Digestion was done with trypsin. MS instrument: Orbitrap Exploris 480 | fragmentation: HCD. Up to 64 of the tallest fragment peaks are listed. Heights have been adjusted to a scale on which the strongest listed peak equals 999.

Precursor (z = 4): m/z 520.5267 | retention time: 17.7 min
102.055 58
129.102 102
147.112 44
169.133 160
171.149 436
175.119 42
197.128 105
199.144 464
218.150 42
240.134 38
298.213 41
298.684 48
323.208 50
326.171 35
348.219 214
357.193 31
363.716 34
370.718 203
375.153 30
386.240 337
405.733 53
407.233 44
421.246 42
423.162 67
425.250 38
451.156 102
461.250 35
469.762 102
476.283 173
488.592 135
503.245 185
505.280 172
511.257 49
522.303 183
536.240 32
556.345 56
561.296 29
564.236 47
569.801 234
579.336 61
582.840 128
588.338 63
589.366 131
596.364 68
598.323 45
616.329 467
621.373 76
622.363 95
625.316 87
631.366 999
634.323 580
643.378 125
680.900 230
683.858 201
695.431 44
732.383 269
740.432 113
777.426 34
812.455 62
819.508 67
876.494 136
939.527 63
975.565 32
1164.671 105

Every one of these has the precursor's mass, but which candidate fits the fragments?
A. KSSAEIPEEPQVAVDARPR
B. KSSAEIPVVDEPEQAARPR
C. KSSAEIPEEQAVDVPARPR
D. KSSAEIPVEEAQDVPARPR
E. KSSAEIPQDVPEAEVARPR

Answer: D
Counting the matched b and y ions gives 7 for A, 9 for B, 12 for C, 17 for D and 7 for E.

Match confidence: 99%
Peak labels: 102.06: imm E, 175.12: y1+, 298.68: y5++, 326.17: PVE internal, 348.22: y6++, 357.19: b7++, 375.15: SSAE internal, 405.73: y7++, 461.25: y8-NH3++, 469.76: y8++, 488.59: y13+++, 503.25: b5+, 505.28: y9++, 569.80: y10++, 579.34: y5-NH3+, 588.34: a6+, 596.36: y5+, 598.32: b6-H2O+, 616.33: b6+, 625.32: y11-H2O++, 634.32: y11++, 683.86: y12++, 695.43: y6+, 732.38: y13++, 812.46: b8+
Likely also present: VVVPPKGAAPSAVPAAK, charge 3, m/z 520.32; its peaks: 147.11: y1+, 199.14: b2+, 218.15: y2+, 298.21: b3+, 386.24: y4+, 556.35: y6+, 643.38: y7+, 740.43: y8+, 819.51: b9+, 939.53: y11+, 1164.67: y13+